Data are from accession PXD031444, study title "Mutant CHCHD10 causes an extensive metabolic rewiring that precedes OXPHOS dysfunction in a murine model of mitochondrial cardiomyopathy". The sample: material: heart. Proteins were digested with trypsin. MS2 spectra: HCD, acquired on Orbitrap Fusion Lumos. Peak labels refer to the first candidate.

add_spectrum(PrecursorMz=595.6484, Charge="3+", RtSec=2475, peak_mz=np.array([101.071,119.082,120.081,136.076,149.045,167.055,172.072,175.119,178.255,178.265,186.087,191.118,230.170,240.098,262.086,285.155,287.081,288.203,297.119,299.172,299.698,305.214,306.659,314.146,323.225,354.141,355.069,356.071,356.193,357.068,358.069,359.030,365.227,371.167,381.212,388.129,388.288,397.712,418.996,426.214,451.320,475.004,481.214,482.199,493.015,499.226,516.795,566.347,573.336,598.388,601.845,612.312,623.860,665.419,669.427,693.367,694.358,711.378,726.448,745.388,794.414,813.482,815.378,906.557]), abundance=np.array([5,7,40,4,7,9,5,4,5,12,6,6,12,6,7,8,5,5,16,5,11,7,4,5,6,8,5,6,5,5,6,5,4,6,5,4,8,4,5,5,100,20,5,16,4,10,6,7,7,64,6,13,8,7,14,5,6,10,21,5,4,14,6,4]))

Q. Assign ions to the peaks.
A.
451.320  y1 +K[+304.2071]
598.388  y2 +F
299.698  y2²⁺
669.427  y3 +A
726.448  y4 +G
813.482  y5 +S
186.087  b2 +QG
314.146  b3 +Q
371.167  b4 +G
499.226  b5 +Q
612.312  b6 +L
711.378  b7 +V
297.119  b3-NH3
354.141  b4-NH3
481.214  b5-H2O
482.199  b5-NH3
693.367  b7-H2O
694.358  b7-NH3
794.414  b8-H2O
101.071  a1
262.086  internal TC[+57.0215]
299.172  internal GQL
120.081  immonium F
305.214  tag ion

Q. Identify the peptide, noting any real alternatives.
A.
1) QGQGQLVTC[+57.0215]SGAFK[+304.2071]: 0.99

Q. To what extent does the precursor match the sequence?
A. Taking 595.6477 as the calculated m/z, the error equals +1.2 ppm.

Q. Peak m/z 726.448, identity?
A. That's y4 at m/z 726.448, in other words the last 4 residues (GAFK), charge 1+.

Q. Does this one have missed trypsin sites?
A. No missed sites.